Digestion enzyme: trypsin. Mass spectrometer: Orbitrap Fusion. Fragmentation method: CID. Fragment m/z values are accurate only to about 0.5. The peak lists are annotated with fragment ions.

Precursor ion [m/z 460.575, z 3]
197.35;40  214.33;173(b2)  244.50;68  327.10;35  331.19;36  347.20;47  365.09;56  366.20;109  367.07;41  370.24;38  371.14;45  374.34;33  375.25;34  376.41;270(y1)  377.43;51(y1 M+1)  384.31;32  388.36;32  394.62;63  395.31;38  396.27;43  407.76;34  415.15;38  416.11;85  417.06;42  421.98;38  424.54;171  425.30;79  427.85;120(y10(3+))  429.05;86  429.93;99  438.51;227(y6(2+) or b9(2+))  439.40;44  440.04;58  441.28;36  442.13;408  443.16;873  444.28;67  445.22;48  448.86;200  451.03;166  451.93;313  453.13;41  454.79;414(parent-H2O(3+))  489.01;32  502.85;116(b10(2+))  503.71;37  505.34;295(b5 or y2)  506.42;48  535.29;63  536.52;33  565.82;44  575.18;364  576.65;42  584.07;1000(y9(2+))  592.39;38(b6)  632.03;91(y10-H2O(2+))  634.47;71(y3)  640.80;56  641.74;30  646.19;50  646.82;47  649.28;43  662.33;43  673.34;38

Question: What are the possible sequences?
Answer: VNPHGSGPEEK(tmt) (confident, 99%)

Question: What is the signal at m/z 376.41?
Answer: m/z 376.41 is assigned as y1, that is, the last residue (K), charge 1+.

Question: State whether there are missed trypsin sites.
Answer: No site was missed.

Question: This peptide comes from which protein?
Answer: Glypican-1 (Gpc1, Q9QZF2), residues 347 to 357.

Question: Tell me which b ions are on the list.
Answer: b2, b6 and b10.